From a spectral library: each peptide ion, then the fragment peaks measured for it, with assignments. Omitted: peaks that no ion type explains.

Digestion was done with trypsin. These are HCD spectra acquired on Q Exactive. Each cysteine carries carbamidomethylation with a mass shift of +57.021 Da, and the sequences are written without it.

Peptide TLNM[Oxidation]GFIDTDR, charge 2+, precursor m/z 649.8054
#1 112.087; 56 <imm R-17>
#2 120.081; 567 <imm F>
#3 158.093; 90 <y1-17>
#4 175.119; 721 <y1>
#5 187.144; 819 <a2>
#6 197.129; 999 <b2-18>
#7 215.139; 227 <b2>
#8 329.182; 49 <b3>
#9 391.195; 245 <y3>
#10 506.220; 211 <y4>
#11 542.741; 48 <y9^2>
#12 619.307; 184 <y5>
#13 640.799; 840 <prec-18^2>
#14 766.372; 60 <y6>
#15 823.393; 443 <y7>
#16 906.425; 56 <y8-64>
#17 1020.474; 125 <y9-64>
#18 1084.469; 119 <y9>
Confidence in the match: almost certain, 99%